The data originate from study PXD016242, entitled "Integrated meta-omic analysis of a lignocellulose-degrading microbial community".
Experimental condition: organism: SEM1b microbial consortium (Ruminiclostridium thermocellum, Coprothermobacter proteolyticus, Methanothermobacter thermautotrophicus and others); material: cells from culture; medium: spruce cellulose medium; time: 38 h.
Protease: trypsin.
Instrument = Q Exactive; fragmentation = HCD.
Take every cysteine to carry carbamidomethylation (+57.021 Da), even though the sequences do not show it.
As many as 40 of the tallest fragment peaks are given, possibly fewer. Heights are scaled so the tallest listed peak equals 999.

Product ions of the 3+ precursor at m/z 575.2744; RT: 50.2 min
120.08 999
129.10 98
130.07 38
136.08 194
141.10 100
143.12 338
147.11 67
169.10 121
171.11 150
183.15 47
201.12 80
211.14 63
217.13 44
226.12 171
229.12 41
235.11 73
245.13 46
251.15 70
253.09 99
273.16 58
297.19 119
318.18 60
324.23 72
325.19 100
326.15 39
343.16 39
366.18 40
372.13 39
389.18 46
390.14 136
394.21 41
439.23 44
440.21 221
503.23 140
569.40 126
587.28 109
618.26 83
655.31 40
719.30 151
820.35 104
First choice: GIFPAGVDFTTDLHSM(ox) (prob. 99%)
Modifications: oxidation on M16
Precursor error: +5.2 ppm
Bond coverage: 8 of 15
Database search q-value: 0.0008
Measured neutral mass: 1722.801 Da
Cleavage: one end was not made by the enzyme
Order not shown by the fragments: G1-I2, P4-F9, S15-M16
Fragment ions: 120.08 immonium F, 141.10 internal PA-CO, 143.12 a2+, 169.10 internal PA, 171.11 b2+, 201.12 internal DL-CO, 217.13 internal FP-CO, 226.12 internal PAG, 229.12 internal DL, 245.13 internal FP, 251.15 internal LH, 253.09 y2+, 318.18 b3+, 325.19 internal PAGV, 326.15 y3-CH4SO+, 343.16 internal AGVD, 366.18 internal DLH, 372.13 y3-H2O+, 390.14 y3+, 439.23 y4-CH4SO+, 440.21 internal PAGVD, 503.23 y4+, 587.28 internal PAGVDF, 618.26 y5+, 655.31 y6-CH4SO+, 719.30 y6+, 820.35 y7+